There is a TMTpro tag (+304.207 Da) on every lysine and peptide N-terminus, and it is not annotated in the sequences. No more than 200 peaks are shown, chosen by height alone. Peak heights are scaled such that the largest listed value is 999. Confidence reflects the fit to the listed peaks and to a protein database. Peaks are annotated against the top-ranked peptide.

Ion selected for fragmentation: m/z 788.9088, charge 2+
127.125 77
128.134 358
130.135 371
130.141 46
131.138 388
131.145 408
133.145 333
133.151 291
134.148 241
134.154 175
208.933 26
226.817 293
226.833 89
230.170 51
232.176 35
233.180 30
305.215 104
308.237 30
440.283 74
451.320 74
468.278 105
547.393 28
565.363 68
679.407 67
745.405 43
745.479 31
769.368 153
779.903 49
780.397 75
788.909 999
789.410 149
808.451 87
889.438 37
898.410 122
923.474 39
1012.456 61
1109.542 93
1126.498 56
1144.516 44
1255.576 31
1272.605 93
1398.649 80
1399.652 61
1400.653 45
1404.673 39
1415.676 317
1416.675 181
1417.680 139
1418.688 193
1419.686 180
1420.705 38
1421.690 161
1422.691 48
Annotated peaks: 451.320 (y1 +K) | 565.363 (y2 +N) | 679.407 (y3 +N) | 808.451 (y4 +E) | 923.474 (y5 +D) | 1109.542 (y7 +GE) | 468.278 (b1 +Y) | 769.368 (b4 +GED) | 898.410 (b5 +E) | 1012.456 (b6 +N) | 1126.498 (b7 +N) | 440.283 (a1) | 779.903 (p-H2O^2) | 780.397 (p-NH3^2) | 788.909 (p^2) | 305.215 (tag ion) | 127.125 (reporter) | 128.134 (reporter) | 130.135 (reporter) | 130.141 (reporter) | 131.138 (reporter) | 131.145 (reporter) | 133.145 (reporter) | 133.151 (reporter) | 134.148 (reporter) | 134.154 (reporter) | 789.410 (p^2 iso1)
Peptide call: YGEDENNK, near certain
Elemental formula: C55[13C]14H107N13[15N]4O24; Monoisotopic mass: 1575.8026 Da; Precursor error: +0.3 ppm; Intensity explained: 68%; Bonds covered: 6 of 7

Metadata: For digestion, trypsin was used. The instrument was Orbitrap Fusion Lumos.